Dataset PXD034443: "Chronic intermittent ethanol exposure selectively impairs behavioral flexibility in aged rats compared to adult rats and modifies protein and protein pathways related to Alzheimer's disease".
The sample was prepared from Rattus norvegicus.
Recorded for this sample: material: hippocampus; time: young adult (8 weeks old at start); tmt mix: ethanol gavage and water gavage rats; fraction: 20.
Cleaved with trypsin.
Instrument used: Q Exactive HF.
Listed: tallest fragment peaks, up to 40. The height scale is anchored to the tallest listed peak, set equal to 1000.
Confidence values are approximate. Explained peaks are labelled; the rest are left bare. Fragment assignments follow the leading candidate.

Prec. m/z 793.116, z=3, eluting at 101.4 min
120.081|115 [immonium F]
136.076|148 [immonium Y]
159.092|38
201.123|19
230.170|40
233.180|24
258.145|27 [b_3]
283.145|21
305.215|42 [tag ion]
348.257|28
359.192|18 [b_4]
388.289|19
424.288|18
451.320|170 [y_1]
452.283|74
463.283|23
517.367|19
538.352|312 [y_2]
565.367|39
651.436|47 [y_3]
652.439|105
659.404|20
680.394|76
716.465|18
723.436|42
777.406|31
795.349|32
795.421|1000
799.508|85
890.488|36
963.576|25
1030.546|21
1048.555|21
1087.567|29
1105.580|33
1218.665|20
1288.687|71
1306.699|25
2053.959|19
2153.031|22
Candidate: TGVTGPYVLGTGLSLYFLSK(tmtpro)
Assignment confidence: 0.90
Not ruled out: -
PTMs: a TMTpro tag on K20; Elemental formula: C106[13C]7H178N22[15N]2O31; Theoretical neutral mass: 2376.3265 Da; Intensity explained: 30%; Measured neutral mass: 2376.326 Da; Residues the ladder does not order: T1-V3, G5-F17